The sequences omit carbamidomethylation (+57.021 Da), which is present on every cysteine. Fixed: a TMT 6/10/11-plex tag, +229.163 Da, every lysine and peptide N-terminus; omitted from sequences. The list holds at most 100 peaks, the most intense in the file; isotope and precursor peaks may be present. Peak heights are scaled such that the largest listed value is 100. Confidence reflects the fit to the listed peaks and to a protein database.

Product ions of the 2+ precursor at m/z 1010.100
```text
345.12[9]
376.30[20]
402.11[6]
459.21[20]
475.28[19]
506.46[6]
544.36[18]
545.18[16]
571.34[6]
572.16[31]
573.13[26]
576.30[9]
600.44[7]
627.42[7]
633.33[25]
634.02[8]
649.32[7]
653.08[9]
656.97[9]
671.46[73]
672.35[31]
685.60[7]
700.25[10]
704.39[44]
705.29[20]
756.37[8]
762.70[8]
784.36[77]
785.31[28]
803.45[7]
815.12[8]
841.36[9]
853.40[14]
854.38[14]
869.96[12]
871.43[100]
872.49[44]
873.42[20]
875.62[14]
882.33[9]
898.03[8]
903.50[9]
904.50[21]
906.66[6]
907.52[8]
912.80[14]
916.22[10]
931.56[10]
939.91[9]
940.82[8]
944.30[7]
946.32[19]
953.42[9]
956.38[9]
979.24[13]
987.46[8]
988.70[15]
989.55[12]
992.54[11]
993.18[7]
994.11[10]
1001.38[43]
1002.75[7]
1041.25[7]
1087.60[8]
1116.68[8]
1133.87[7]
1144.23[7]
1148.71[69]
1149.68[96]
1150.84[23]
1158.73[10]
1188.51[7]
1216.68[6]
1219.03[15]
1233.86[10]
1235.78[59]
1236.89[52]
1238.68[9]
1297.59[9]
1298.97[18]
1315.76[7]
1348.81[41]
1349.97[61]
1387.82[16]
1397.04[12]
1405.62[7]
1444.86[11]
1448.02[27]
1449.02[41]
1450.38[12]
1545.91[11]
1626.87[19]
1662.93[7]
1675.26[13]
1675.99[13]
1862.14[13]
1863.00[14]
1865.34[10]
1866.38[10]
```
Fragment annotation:
y1	376.30
y2	475.28
y3	576.30
y4	633.33
y5	704.39
y6	803.45
y7	904.50
y9	1148.71
y10	1235.78
y11	1348.81
y12	1448.02
b1	345.12
b2	402.11
b3	459.21
b4	572.16
b5	671.46
b6	784.36
b7	871.43
b10	1216.68
b11	1315.76
b7-18	853.40
b11-18	1297.59
a4	544.36
a6	756.37
a10	1188.51
prec-18(2+)	1001.38
b5 13C	672.35
y5 13C	705.29
b6 13C	785.31
b7 13C	872.49
y10 13C	1236.89
Proposed sequence: DGGIVLSPFTVAGTVK (confident)
Modifications: only the fixed ones
Formula: C87[13C]8H157N19[15N]2O26
Explained intensity: 51%
Cleavages seen: 14 of 15
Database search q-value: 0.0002
Organism: Paratrimastix pyriformis
Stretches of unproven order: P8-F9

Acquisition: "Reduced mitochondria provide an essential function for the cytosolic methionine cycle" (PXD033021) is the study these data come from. Material from Paratrimastix pyriformis was analysed. Sample details: material: cells; tmt channels: differential centrifugation subcellular fractions (LOPIT). Digest: trypsin. MS instrument: Orbitrap Fusion | fragmentation: CID. Fragment masses are of low resolution, good to about 0.5 m/z.